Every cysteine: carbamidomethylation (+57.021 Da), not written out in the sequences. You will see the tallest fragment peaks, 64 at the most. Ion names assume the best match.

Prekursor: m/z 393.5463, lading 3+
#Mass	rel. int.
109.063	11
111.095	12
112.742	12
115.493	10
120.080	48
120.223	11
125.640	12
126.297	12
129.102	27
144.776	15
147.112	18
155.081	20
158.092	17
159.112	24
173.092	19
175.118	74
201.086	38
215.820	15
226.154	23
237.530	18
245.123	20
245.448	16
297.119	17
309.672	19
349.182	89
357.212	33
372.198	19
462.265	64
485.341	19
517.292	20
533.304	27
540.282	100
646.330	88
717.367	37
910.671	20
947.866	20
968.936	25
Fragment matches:
ion	m/z
y1 +R	175.118
y3 +SS	349.182
y4 +I	462.265
y5 +A	533.304
y9²⁺	540.282
b4	517.292
b5 +E	646.330
b6 +A	717.367
y1-NH3	158.092
y2-NH3	245.123
internal EA-CO	173.092
internal EA	201.086
imm. F	120.080
Proposed peptide: VFRNEAISSR, probability 99%
Elemental formula: C50H83N17O16; Monoisotopic mass: 1177.6204 Da; Intensity explained: 60%; Backbone bonds with an ion: 6 of 9; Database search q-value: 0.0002; Species: Flavobacterium johnsoniae; Neutral mass: 1177.617 Da

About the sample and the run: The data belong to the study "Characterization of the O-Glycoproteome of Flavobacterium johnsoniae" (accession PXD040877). The sample analysed here came from Flavobacterium johnsoniae UW101. Recorded for this sample: strain: UW101; extract: SDS-PAGE gel bands, trypsin digest. The protein sample was treated with trypsin for digestion. Tandem mass spectra were obtained on Orbitrap Fusion Lumos.